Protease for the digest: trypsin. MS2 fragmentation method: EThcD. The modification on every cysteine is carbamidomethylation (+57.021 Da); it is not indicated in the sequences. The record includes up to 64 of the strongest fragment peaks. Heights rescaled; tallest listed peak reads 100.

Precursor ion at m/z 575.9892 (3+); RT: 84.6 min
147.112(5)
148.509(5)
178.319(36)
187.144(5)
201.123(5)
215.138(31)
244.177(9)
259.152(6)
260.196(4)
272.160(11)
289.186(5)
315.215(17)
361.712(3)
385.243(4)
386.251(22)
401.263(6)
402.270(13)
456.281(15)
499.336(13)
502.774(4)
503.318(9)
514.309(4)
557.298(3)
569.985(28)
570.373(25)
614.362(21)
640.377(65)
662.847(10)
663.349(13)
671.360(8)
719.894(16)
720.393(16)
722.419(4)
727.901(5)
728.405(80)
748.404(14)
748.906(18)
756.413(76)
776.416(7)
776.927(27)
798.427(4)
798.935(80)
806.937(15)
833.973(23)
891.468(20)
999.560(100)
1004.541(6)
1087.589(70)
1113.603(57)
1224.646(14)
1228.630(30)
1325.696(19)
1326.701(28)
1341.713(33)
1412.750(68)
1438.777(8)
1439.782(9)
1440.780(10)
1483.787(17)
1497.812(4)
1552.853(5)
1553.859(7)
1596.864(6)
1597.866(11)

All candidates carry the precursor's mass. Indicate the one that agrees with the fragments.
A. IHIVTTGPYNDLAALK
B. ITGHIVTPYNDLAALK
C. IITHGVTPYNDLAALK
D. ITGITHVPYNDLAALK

Candidate D. Matched b, y, c and z fragment ions: 26 for A, 34 for B, 26 for C and 40 for D.

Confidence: 0.99
Peak identities: 147.112 is y1, 187.144 is a2, 215.138 is b2, 244.177 is z2, 260.196 is y2, 272.160 is b3, 289.186 is c3, 315.215 is z3, 361.712 is b7(2+), 385.243 is b4, 386.251 is z4, 401.263 is c4-H, 402.270 is y4, 499.336 is z5, 502.774 is y9(2+), 503.318 is c5, 569.985 is parent-H2O(3+), 614.362 is z6, 640.377 is c6, 662.847 is b12(2+), 663.349 is z12(2+), 671.360 is y12(2+), 719.894 is z13(2+), 720.393 is z13(2+) iso1, 722.419 is b7, 727.901 is y13(2+), 728.405 is z7, 748.404 is z14(2+), 748.906 is z14(2+) iso1, 756.413 is y14(2+), 798.427 is y15-NH3(2+), 798.935 is c15(2+), 806.937 is y15(2+), 891.468 is z8, 999.560 is c9, 1004.541 is y9, 1087.589 is z10, 1113.603 is c10, 1224.646 is z11, 1228.630 is c11, 1325.696 is z12, 1326.701 is z12+H, 1341.713 is y12, 1412.750 is c13, 1438.777 is z13, 1439.782 is z13+H, 1440.780 is z13+H iso1, 1483.787 is c14, 1596.864 is c15, 1597.866 is c15 iso1